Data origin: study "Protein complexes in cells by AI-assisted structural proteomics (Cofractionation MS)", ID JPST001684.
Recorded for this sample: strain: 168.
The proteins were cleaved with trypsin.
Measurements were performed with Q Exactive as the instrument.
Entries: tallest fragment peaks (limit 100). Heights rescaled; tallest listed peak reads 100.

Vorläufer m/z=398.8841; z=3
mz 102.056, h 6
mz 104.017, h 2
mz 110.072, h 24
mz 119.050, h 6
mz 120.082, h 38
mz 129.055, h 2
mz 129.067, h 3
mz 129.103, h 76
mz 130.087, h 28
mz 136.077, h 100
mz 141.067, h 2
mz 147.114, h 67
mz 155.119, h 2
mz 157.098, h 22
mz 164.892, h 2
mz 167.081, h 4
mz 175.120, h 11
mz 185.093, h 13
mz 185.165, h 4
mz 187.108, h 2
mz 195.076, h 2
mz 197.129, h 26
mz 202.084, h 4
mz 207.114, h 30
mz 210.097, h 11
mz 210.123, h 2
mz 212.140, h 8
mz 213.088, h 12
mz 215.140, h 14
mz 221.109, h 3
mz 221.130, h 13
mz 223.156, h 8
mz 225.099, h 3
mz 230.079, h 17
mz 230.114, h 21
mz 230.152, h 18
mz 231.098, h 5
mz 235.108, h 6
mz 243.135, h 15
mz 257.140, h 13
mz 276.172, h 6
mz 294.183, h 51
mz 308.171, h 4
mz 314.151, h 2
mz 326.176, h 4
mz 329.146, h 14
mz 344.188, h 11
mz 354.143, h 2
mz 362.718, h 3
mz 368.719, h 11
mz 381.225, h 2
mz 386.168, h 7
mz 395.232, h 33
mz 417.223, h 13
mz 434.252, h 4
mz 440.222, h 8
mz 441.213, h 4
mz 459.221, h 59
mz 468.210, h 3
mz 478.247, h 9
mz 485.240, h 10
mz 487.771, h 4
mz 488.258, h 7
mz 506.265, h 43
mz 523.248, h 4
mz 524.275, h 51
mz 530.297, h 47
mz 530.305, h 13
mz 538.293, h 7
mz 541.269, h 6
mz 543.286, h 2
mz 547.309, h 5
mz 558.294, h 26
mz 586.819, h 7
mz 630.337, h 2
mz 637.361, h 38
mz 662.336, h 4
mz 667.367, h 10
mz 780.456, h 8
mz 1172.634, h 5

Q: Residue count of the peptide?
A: Residue count: 10.

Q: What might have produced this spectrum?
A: TKNDVIETFK
Probability correct: 99%

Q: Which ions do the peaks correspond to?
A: 147.114 (y1 +K), 294.183 (y2 +F), 395.232 (y3 +T), 524.275 (y4 +E), 637.361 (y5 +I), 368.719 (y6++ +V), 230.152 (b2 +TK), 459.221 (b4 +ND), 230.114 (b4++), 558.294 (b5 +V), 129.103 (y1-H2O), 130.087 (y1-NH3), 276.172 (y2-H2O), 506.265 (y4-H2O), 417.223 (y7-H2O++), 538.293 (y9-H2O++), 212.140 (b2-H2O), 441.213 (b4-H2O), 221.109 (b4-H2O++), 541.269 (b5-NH3), 530.297 (a5), 202.084 (int(ND-CO)), 213.088 (int(ET-H2O)), 215.140 (int(IE-CO)), 230.079 (int(ND)), 231.098 (int(ET)), 243.135 (int(IE)), 329.146 (int(NDV)), 102.056 (immonium E), 120.082 (immonium F)

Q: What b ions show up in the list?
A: b2, b4 and b5.

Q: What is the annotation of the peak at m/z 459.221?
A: m/z 459.221, ion b4, the first 4 residues (TKND), charge 1+.

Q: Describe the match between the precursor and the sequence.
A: The theoretical m/z is 398.8837, which gives an error of +1.1 ppm.

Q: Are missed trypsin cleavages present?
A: Missed cleavage count: 1; located after K2.